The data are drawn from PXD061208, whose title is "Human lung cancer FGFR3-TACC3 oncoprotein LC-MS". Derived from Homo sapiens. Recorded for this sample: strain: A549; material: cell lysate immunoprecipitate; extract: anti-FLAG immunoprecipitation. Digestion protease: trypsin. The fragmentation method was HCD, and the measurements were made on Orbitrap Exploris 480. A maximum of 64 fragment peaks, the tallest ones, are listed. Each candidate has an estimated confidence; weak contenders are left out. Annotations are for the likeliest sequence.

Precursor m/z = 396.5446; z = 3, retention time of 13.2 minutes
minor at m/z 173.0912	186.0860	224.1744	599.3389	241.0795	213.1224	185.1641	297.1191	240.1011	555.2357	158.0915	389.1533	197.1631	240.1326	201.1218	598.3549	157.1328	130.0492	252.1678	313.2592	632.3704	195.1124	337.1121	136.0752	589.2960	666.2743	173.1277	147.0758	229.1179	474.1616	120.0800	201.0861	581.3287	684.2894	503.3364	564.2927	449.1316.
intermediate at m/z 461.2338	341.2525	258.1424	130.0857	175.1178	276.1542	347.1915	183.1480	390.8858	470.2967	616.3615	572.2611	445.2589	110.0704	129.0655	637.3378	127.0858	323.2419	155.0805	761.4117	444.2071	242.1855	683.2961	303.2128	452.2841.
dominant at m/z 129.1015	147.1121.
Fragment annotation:
147.1121,y1
276.1542,y2
347.1915,y3
461.2338,y4
589.2960,y5
242.1855,b2
341.2525,b3
470.2967,b4
599.3389,b5
129.1015,y1-H2O
130.0857,y1-NH3
258.1424,y2-H2O
444.2071,y4-NH3
572.2611,y5-NH3
224.1744,b2-H2O
323.2419,b3-H2O
452.2841,b4-H2O
581.3287,b5-H2O
313.2592,a3
Match: KLVEEQNAEK
Confidence in the match: 0.99
Modified residues: none | Elemental formula: C50H86N14O19 | Mass error: -6.2 ppm | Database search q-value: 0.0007 | Species: Homo sapiens | Neutral mass: 1186.612 Da